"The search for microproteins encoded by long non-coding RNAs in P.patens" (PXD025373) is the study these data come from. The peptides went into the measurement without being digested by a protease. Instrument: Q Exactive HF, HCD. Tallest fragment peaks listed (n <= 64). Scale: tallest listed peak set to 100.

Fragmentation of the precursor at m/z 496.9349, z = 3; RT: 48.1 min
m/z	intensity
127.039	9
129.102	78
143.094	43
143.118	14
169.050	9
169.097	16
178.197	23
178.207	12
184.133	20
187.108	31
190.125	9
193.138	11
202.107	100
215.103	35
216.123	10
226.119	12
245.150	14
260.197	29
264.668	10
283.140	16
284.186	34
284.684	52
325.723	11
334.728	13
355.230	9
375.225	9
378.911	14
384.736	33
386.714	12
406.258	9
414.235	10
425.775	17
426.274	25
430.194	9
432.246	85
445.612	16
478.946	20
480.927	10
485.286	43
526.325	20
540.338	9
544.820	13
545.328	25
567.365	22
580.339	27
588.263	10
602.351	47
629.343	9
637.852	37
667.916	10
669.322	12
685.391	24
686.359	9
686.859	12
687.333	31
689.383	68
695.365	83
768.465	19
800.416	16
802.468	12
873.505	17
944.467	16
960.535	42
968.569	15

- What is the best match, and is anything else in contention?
  VDDAKSALSGLGDKL, 99%

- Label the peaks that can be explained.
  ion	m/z
y4	432.246
y14++	695.365
y7	689.383
y6	602.351
y10	960.535
y13++	637.852
b2	215.103
b7	687.333
a2	187.108
y2	260.197
y12++	580.339
y5	545.328
y9	873.505
b10	944.467
b8	800.416
y11++	544.820
b7-H2O	669.322
y14-NH3++	686.859
y8	802.468
y4-H2O	414.235
y13-NH3++	629.343
y14-H2O++	686.359
internal DDAK	430.194
y3	375.225

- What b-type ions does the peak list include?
  b2, b7, b8 and b10.

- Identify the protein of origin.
  Uncharacterized protein (LOC112272658, A0A2K1IX92), residues 217 to 231.